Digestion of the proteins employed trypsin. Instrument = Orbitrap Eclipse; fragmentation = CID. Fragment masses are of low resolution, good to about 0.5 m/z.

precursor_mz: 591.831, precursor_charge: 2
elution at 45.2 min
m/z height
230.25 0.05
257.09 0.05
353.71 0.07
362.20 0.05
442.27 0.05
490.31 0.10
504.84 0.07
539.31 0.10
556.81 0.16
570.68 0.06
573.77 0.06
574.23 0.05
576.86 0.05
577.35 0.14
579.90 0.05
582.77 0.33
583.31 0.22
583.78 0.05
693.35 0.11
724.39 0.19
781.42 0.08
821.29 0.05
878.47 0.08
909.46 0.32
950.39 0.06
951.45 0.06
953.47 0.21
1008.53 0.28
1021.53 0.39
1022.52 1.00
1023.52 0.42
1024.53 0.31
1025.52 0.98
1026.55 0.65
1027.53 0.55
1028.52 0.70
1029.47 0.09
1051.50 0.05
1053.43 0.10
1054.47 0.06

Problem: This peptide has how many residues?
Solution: Residues: 8.

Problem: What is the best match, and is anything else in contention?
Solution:
- (tmtpro)-GQSFGQVR, 99%

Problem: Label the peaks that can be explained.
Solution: 230.25: y4 2+, 693.35: y6, 821.29: y7, 362.20: b1, 490.31: b2, 577.35: b3, 724.39: b4, 781.42: b5, 909.46: b6, 1008.53: b7, 257.09: y2-NH3, 442.27: y4-NH3, 582.77: precursor-H2O 2+

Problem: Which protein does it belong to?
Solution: Tellurium resistance protein TerD (KY5_0445, A0A291Q1Q6), residues 118 to 125.

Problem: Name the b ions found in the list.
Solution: b1, b2, b3, b4, b5, b6 and b7.

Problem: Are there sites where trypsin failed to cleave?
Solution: Missed cleavages: none.